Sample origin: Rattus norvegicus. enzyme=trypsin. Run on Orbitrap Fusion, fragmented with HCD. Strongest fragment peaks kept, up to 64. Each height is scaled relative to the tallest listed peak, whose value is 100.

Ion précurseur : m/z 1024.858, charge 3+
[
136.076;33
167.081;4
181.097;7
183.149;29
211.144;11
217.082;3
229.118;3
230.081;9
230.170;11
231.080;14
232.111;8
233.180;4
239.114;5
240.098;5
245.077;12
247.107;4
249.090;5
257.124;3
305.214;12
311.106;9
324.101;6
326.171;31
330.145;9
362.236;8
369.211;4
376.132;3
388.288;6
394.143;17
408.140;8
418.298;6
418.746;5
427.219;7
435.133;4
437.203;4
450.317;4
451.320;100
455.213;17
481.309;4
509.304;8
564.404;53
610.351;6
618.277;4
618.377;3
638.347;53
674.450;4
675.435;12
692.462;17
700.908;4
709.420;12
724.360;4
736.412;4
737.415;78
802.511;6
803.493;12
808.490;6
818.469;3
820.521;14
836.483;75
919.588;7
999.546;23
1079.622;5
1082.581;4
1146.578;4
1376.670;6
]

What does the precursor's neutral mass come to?
In daltons, 3071.552, from (m/z − 1.00728) × 3.

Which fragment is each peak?
451.320 y1, 564.404 y2, 692.462 y3, 820.521 y4, 919.588 y5, 1079.622 y6, 362.236 b1, 509.304 b2, 638.347 b3, 737.415 b4, 836.483 b5, 999.546 b6, 1146.578 b7, 1376.670 b9, 674.450 y3-H2O, 675.435 y3-NH3, 802.511 y4-H2O, 803.493 y4-NH3, 818.469 b5-H2O, 1082.581 b7-CH4SO, 481.309 a2, 610.351 a3, 709.420 a4, 808.490 a5, 183.149 int PI-CO, 211.144 int PI, 217.082 int DE-CO, 229.118 int EV, 231.080 int M[+15.9949]T-H2O, 245.077 int DE, 249.090 int M[+15.9949]T, 257.124 int QQ, 311.106 int YM[+15.9949], 324.101 int YC[+57.0215], 326.171 int PID, 408.140 int DEY, 455.213 int EPID, 618.277 int PIDEY, 136.076 immonium Y, 305.214 cleaved tag

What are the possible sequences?
[+304.2071]-GFEVVYM[+15.9949]TEPIDEYC[+57.0215]VQQLK[+304.2071]
Conf.: very high, 99%
Other contenders: none close

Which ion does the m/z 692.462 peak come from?
The peak at m/z 692.462 belongs to y3, i.e. the last 3 residues (QLK), charge 1+.

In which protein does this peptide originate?
Heat shock protein HSP 90-beta (Hsp90ab1, P34058), residues 507 to 526; it is shared, with other genes numbering 1.

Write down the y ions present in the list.
y1, y2, y3, y4, y5 and y6.

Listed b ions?
b1, b2, b3, b4, b5, b6, b7 and b9.